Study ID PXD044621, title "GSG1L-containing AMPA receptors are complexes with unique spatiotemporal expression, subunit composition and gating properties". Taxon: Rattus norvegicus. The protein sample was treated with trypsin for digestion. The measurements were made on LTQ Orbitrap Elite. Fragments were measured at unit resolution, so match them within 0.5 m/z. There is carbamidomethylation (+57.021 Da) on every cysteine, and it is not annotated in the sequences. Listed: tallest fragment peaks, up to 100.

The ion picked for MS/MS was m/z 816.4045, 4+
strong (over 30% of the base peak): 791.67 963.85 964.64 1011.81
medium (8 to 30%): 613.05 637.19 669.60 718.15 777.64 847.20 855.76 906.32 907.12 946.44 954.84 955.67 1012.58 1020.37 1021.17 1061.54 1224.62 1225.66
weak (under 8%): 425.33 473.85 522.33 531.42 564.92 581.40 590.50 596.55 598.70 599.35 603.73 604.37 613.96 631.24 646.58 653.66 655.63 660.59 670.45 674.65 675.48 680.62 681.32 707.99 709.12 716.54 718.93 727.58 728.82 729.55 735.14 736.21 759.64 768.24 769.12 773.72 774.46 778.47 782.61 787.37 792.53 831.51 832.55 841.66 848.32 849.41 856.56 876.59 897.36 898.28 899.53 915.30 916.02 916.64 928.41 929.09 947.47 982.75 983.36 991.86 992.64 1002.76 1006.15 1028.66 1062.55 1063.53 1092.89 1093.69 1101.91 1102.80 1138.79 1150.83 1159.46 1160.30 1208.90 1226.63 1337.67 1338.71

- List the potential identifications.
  {"DDSYRPIVDYIDTQFENYLQEELKIR": "confident"}

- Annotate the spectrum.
  b10²⁺ 613.05
b5 637.19
b11²⁺ 669.60
y11²⁺ or b12-H2O²⁺ 718.15
b13²⁺ 777.64
y12²⁺ 791.67
b7 or y13-NH3²⁺ 847.20
y13²⁺ 855.76
b8 946.44
b8+i 947.47
y15²⁺ 963.85
y24³⁺ 1011.81
y16²⁺ 1020.37
b9 1061.54
b9+i 1062.55
b10 1224.62
b10+i 1225.66
b11 1337.67
b11+i 1338.71